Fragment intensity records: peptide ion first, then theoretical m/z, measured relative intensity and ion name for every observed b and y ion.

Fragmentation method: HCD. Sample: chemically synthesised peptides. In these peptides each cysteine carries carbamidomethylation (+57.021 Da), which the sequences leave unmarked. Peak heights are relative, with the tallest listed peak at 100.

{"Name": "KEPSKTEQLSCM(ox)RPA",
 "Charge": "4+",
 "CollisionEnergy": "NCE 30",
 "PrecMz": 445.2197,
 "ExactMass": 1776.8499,
 "ms2": [[187.108,29,"y2"],[258.145,14,"b2"],[325.641,24,"y5^2"],[343.209,57,"y3"],[369.157,10,"y6^2"],[376.868,10,"b10^3"],[400.711,10,"b7^2"],[442.230,16,"b4"],[464.740,76,"b8^2"],[490.244,100,"y4"],[521.282,47,"b9^2"],[531.257,22,"b13^3"],[563.608,10,"b14^3"],[564.798,20,"b10^2"],[650.275,86,"y5"],[737.307,41,"y6"]]}

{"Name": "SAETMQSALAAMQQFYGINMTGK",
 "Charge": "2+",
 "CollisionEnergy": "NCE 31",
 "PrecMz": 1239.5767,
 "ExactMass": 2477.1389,
 "ms2": [[147.113,10,"y1"],[159.076,17,"b2"],[204.134,20,"y2"],[288.119,19,"b3"],[305.182,40,"y3"],[389.167,18,"b4"],[436.222,27,"y4"],[520.207,18,"b5"],[550.265,89,"y5"],[648.266,18,"b6"],[663.349,19,"y6"],[720.371,100,"y7"],[735.298,7,"b7"],[806.335,9,"b8"],[883.434,61,"y8"],[919.419,10,"b9"],[990.456,9,"b10"],[1030.503,48,"y9"],[1061.493,11,"b11"],[1158.561,23,"y10"],[1286.620,20,"y11"],[1417.660,36,"y12"],[1488.697,56,"y13"],[1559.734,38,"y14"],[1672.819,14,"y15"],[1743.856,12,"y16"],[1830.888,15,"y17"]]}

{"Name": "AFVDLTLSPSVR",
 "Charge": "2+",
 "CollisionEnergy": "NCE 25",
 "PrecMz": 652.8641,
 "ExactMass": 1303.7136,
 "ms2": [[175.119,4,"y1"],[219.113,82,"b2"],[318.181,20,"b3"],[361.219,2,"y3"],[433.208,30,"b4"],[436.764,3,"y8^2"],[458.272,60,"y4"],[543.811,8,"y10^2"],[545.304,100,"y5"],[546.292,31,"b5"],[617.346,2,"y11^2"],[647.340,14,"b6"],[658.388,68,"y6"],[759.436,87,"y7"],[760.424,29,"b7"],[847.456,4,"b8"],[872.520,21,"y8"],[987.547,48,"y9"],[1086.615,18,"y10"]]}

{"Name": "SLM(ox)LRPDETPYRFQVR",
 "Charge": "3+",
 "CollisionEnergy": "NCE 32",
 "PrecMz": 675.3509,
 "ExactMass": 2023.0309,
 "ms2": [[175.119,57,"y1"],[201.123,29,"b2"],[483.269,36,"y7^2"],[533.793,100,"y8^2"],[549.314,14,"y4"],[598.315,100,"y9^2"],[617.344,7,"b5"],[704.354,50,"y11^2"],[829.424,21,"b7"],[958.466,14,"b8"]]}